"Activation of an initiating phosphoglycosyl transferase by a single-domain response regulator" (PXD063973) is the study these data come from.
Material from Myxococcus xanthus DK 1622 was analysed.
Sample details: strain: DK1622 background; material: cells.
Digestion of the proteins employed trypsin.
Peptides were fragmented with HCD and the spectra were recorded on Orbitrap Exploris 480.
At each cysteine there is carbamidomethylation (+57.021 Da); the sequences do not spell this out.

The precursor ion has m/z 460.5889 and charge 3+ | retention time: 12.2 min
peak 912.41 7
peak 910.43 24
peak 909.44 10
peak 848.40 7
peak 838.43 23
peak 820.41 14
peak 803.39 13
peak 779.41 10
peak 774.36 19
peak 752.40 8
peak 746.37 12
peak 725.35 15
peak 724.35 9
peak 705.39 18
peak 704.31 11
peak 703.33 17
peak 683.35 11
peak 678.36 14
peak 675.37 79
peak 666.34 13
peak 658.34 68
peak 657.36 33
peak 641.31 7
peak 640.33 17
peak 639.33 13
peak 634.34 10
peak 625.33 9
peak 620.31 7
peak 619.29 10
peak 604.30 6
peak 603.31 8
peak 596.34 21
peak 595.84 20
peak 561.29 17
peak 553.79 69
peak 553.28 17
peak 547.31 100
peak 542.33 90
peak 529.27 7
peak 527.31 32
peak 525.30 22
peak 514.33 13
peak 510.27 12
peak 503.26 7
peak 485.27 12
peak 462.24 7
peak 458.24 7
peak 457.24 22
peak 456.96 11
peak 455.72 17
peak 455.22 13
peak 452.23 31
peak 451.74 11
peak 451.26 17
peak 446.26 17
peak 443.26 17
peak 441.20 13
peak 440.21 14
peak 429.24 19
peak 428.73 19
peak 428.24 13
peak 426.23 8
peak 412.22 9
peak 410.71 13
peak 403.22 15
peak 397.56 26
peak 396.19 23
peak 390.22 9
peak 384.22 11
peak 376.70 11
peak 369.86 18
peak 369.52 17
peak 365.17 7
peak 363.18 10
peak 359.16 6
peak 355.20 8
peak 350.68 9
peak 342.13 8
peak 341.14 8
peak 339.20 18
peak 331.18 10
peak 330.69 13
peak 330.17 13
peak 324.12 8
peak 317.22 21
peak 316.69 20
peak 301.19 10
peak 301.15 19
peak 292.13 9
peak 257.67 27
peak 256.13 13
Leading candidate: LKSNVYQTEVAK (confidence 99%)
Modifications: none
Mass error: -0.5 ppm
Cleavages seen: 6 of 11
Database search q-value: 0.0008
Explained peaks: 301.15 is internal-SNV; 317.22 is y(3); 330.17 is internal-TEV; 341.14 is internal-QTE-H2O; 359.16 is internal-QTE; 410.71 is y(7)-H2O++; 426.23 is b(4)-NH3; 428.24 is y(4)-H2O; 429.24 is y(4)-NH3; 443.26 is b(4); 446.26 is y(4); 514.33 is a(5); 525.30 is b(5)-NH3; 542.33 is b(5); 547.31 is y(5); 625.33 is y(11)-NH3++; 657.36 is y(6)-H2O; 658.34 is y(6)-NH3; 675.37 is y(6); 705.39 is b(6); 820.41 is y(7)-H2O; 838.43 is y(7)